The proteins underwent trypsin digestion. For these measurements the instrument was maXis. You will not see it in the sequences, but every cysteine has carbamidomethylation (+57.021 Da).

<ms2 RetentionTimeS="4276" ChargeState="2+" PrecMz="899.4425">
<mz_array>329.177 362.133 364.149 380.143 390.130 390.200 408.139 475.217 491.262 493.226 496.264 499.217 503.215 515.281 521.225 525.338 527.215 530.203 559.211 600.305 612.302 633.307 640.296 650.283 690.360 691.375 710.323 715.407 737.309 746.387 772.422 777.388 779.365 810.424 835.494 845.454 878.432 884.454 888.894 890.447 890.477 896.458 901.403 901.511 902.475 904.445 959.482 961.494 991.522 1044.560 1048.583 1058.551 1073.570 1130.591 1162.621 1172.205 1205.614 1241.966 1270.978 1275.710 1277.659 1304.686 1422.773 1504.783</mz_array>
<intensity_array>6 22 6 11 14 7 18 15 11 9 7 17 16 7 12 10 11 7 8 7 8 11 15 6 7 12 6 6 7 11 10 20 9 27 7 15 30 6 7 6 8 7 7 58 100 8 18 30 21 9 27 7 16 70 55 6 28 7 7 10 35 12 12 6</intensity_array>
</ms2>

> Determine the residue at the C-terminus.
K (lysine).

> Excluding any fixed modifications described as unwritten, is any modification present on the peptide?
No.

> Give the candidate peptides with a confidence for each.
EYDLFGIDVIDEEIK
ID confidence: secure

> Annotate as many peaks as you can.
y5 (633.307); y6 (746.387); y7 (845.454); y9 (1073.570); y10 (1130.591); y11 (1277.659); b3 (408.139); b4 (521.225); b3-H2O (390.130); b4-H2O (503.215); b5-H2O (650.283); a3 (380.143); a4 (493.226)

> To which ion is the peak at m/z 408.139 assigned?
At m/z 408.139: b3, corresponding to the first 3 residues (EYD), charge 1+.